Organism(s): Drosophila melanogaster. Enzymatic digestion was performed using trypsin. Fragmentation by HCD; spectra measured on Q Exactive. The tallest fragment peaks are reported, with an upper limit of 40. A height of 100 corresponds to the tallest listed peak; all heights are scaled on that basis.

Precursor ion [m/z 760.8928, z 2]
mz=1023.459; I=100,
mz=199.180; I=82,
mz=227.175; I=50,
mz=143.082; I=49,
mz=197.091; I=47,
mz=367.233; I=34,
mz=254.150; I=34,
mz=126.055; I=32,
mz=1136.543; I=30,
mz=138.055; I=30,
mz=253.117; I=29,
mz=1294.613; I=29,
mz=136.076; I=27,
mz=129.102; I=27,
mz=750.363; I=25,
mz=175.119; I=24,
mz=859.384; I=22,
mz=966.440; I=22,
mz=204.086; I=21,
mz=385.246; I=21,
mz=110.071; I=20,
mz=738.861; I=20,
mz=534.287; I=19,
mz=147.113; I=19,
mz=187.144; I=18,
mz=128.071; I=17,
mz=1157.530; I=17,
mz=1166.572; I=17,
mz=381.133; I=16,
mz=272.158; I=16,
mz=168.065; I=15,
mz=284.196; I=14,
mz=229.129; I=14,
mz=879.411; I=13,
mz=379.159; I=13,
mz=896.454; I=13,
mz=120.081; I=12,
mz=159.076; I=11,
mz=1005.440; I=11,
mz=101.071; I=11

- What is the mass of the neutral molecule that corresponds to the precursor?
  Subtract 1.00728 from the m/z and multiply the result by 2: 1519.771 Da.

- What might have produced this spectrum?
  LLGTIGSESETNTAK, 99%

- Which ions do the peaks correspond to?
  147.11  y1
534.29  y5
750.36  y7
879.41  y8
966.44  y9
1023.46  y10
1136.54  y11
1294.61  y13
227.18  b2
284.20  b3
385.25  b4
129.10  y1-H2O
1005.44  y10-H2O
367.23  b4-H2O
199.18  a2
159.08  int. GT
254.15  int. LGT-H2O
272.16  int. LGT

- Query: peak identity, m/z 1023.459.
  That's y10 at m/z 1023.459, in other words the last 10 residues (GSESETNTAK), charge 1+.

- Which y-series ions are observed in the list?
  y1, y5, y7, y8, y9, y10, y11 and y13.

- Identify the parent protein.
  Protein slender lobes (sle, Q8INM3), residues 1223 to 1237.